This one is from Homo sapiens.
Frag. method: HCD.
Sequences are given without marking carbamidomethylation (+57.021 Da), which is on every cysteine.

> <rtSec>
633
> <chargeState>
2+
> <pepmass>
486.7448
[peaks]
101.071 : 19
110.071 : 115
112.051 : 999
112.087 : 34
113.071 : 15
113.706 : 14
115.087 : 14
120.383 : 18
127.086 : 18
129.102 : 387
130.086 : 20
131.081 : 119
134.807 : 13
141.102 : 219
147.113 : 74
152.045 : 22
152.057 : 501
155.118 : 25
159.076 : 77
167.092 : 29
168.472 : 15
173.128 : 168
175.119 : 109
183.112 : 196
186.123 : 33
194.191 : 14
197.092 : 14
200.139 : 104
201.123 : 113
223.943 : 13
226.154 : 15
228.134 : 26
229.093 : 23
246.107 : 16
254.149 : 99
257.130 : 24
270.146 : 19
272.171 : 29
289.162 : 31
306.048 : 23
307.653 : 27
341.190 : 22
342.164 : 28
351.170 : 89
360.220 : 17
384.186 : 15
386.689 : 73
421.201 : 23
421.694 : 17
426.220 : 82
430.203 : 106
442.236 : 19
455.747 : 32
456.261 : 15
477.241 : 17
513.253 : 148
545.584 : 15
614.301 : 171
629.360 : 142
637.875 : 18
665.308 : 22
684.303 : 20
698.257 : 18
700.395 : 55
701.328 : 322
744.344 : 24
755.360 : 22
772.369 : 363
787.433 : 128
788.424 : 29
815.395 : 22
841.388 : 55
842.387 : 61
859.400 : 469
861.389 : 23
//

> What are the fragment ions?
175.119: y1; 289.162: y2; 426.220: y3; 513.253: y4; 257.130: y4²⁺; 614.301: y5; 307.653: y5²⁺; 701.328: y6; 351.170: y6²⁺; 772.369: y7; 386.689: y7²⁺; 859.400: y8; 430.203: y8²⁺; 201.123: b2; 684.303: y6-NH3; 342.164: y6-H2O²⁺; 841.388: y8-H2O; 421.201: y8-H2O²⁺; 421.694: y8-NH3²⁺; 183.112: b2-H2O; 254.149: b3-H2O; 173.128: a2; 131.081: int SA-CO; 159.076: int SA; 246.107: int SAS; 110.071: immonium H; 112.087: immonium R-NH3

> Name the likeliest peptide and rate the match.
ISASTSHNR
Match confidence: high